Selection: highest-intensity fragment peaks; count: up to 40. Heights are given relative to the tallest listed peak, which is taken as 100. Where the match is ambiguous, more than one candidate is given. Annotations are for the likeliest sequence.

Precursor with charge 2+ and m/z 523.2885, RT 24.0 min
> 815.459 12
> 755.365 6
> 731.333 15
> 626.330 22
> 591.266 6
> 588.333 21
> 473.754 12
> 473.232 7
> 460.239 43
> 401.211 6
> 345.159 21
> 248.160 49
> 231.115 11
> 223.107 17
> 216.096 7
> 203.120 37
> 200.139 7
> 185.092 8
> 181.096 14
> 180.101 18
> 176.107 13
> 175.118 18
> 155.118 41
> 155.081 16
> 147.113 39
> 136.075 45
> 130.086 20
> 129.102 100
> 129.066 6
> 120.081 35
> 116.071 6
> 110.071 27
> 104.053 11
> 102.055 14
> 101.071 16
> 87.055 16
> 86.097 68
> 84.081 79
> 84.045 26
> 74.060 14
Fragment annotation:
| m/z | ion |
|---|---|
| 147.113 | y1+ |
| 248.160 | y2+ |
| 460.239 | y4+ |
| 588.333 | y5+ |
| 815.459 | y7+ |
| 473.754 | y8++ |
| 231.115 | b2+ |
| 345.159 | b3+ |
| 129.102 | y1-H2O+ |
| 130.086 | y1-NH3+ |
| 203.120 | a2+ |
| 74.060 | imm. T |
| 84.081 | imm. K-NH3 |
| 86.097 | imm. L/I |
| 87.055 | imm. N |
| 104.053 | imm. M |
Candidate sequences:
1. VMNIKPDTK (99%)
PTMs: none
Monoisotopic mass: 1044.5638 Da
Error: -1.3 ppm
Matched intensity: 58%
Bond coverage: 7 of 8
Protein match: mitogen-activated protein kinase kinase (MEDL_66956, A0A8S3VCR2)
Protein positions: 425-433
Measured neutral mass: 1044.562 Da

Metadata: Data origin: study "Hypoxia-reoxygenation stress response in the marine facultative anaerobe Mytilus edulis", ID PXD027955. In terms of species, the sample is from Mytilus edulis. Experimental condition: material: digestive gland mitochondria; extract: phosphoprotein enrichment; treatment: normoxic control. The proteins underwent trypsin digestion. The instrument was Q Exactive.